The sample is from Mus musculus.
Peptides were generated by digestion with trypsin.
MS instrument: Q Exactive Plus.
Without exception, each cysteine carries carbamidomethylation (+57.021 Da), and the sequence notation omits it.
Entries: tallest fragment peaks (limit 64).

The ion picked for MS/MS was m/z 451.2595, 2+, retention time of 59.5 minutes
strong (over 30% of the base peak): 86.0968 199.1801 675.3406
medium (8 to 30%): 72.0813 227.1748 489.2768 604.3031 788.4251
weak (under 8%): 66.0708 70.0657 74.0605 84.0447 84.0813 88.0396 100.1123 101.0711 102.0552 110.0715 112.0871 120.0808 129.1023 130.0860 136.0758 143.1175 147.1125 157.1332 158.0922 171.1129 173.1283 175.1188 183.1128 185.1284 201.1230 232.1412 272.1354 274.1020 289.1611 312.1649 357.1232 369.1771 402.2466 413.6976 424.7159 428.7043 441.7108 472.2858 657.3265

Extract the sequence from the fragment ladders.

The precursor appears at m/z 451.2595 with charge 2+; its neutral mass is 900.504 Da.

y-ion ladder, read starting at the C-terminus, from H2O plus a proton (19.018):
y1 175.1188: +156.1010 = R
y2 232.1412: +57.0224 = G
y3 289.1611: +57.0199 = G
y4 402.2466: +113.0855 = L/I
y5 489.2768: +87.0302 = S
y6 604.3031: +115.0263 = D
y7 675.3406: +71.0375 = A
y8 788.4251: +113.0845 = L/I
From the last y ion to the whole peptide (MH+): 113.09 = L/I

Matched peptide: LLADSLGGR. Calculated mass: 900.503 Da. The ladders do not distinguish L from I.

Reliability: 99%
Matched peaks: 86.0968 -> Imm-L/I, 88.0396 -> Imm-D, 112.0871 -> Imm-R-NH3, 143.1175 -> int LG-CO, 157.1332 -> int LA-CO, 158.0922 -> y1-NH3, 171.1129 -> int LG, 173.1283 -> int SL-CO, 175.1188 -> y1, 183.1128 -> int SL-H2O, 185.1284 -> int LA, 199.1801 -> a2, 201.1230 -> int SL, 227.1748 -> b2, 232.1412 -> y2, 272.1354 -> y3-NH3, 274.1020 -> int ADS, 289.1611 -> y3, 402.2466 -> y4, 489.2768 -> y5, 604.3031 -> y6, 657.3265 -> y7-H2O, 675.3406 -> y7, 788.4251 -> y8